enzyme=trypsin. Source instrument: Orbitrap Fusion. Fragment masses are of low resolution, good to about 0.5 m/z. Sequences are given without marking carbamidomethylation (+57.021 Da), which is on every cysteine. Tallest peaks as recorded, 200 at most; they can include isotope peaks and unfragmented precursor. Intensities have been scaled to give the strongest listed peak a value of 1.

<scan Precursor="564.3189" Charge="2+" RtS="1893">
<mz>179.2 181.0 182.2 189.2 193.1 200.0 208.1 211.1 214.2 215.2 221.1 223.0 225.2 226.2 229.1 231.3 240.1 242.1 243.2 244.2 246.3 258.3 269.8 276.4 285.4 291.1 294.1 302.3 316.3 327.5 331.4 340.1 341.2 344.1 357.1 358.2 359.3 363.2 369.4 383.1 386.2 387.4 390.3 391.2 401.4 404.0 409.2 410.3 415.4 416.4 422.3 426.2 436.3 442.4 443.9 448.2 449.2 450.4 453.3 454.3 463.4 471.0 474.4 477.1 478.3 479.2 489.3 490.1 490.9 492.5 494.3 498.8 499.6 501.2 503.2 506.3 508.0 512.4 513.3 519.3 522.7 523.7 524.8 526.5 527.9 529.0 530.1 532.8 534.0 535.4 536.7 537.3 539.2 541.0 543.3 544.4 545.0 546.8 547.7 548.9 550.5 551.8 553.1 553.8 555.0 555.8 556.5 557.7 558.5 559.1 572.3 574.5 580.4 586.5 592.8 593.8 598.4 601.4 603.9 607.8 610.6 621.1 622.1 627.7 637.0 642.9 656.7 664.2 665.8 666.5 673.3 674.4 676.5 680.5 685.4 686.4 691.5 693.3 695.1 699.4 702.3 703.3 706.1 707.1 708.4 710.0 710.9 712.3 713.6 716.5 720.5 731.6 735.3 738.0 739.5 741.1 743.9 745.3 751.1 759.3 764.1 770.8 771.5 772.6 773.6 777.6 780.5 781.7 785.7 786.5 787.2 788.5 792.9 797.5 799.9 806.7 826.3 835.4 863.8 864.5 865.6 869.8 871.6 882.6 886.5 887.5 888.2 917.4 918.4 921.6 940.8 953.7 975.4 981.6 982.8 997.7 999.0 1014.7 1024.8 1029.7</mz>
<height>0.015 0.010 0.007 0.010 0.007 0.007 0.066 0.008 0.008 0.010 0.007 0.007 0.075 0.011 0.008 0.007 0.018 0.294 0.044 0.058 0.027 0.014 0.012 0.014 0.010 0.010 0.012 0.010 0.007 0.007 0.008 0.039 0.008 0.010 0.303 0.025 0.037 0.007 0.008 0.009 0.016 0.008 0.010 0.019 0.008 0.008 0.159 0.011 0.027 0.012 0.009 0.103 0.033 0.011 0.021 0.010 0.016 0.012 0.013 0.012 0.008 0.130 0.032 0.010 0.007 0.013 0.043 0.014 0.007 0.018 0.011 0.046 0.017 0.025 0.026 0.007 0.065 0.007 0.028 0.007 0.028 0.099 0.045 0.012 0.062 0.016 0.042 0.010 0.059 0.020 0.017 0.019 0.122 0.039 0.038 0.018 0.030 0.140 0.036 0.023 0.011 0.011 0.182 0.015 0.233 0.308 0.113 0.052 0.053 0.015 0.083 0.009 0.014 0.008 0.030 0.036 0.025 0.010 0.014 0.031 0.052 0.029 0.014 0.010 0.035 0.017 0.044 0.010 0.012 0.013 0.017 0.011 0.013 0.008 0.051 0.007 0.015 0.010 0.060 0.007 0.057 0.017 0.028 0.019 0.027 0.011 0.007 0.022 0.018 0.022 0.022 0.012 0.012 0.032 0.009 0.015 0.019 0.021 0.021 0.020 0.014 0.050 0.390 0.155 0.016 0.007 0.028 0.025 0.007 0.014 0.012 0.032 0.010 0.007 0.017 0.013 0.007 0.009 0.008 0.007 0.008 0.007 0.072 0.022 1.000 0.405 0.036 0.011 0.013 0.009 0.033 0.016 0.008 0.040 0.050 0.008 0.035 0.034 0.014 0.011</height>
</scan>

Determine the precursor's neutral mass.
Result 1126.623 Da; calc: (m/z − 1.00728) × 2.

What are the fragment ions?
* 246.3 = y(2)
* 359.3 = y(3)
* 474.4 = y(4)
* 771.5 = y(7)
* 886.5 = y(8)
* 1014.7 = y(9)
* 242.1 = b(2)
* 357.1 = b(3)
* 981.6 = b(9)
* 543.3 = y(5)-18
* 225.2 = b(2)-17
* 340.1 = b(3)-17
* 436.3 = b(4)-18
* 426.2 = a(4)
* 539.2 = a(5)
* 555.8 = precursor-18(2+)
* 358.2 = b(3) iso1
* 544.4 = y(5)-18 iso1
* 772.6 = y(7) iso1
* 887.5 = y(8) iso1

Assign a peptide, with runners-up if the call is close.
LQDPLSDLVK
Conf.: 0.99